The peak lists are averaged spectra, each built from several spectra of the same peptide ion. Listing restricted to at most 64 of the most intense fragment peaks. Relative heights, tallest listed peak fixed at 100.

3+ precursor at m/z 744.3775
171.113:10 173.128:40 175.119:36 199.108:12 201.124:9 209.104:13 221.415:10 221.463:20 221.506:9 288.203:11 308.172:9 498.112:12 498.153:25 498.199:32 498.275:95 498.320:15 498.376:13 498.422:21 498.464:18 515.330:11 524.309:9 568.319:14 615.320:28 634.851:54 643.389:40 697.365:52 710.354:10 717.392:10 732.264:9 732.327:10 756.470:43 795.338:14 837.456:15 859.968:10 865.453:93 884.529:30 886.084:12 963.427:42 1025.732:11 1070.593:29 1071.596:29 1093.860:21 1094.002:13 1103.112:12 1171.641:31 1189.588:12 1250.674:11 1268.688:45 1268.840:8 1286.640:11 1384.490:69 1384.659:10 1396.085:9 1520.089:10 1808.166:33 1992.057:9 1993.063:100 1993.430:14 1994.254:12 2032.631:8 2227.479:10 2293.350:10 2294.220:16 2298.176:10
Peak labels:
| m/z | ion |
|---|---|
| 171.113 | internal PT-CO |
| 175.119 | y1 |
| 199.108 | internal PT |
| 288.203 | y2 |
| 515.330 | y4 |
| 568.319 | b6-H3PO4 |
| 634.851 | y11++ |
| 643.389 | y5 |
| 697.365 | b7-H3PO4 |
| 756.470 | y6 |
| 795.338 | b7 |
| 865.453 | b9-H3PO4 |
| 884.529 | y7 |
| 963.427 | b9 |
| 1070.593 | y9 |
| 1071.596 | y9 M+1 |
| 1171.641 | y10 |
| 1250.674 | y11-H2O |
| 1268.688 | y11 |
| 1993.063 | y18 |
Peptide: S[Phospho]ASRLAEPAPTGEQLQNILR (0.65); or SAS[Phospho]RLAEPAPTGEQLQNILR (0.35)
The site of the modification is ambiguous.
Protein: Putative NAD(P)H nitroreductase YdjA (ydjA, P0ACY1); Species: Escherichia coli

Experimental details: Source organism: Escherichia coli. Frag. method: HCD.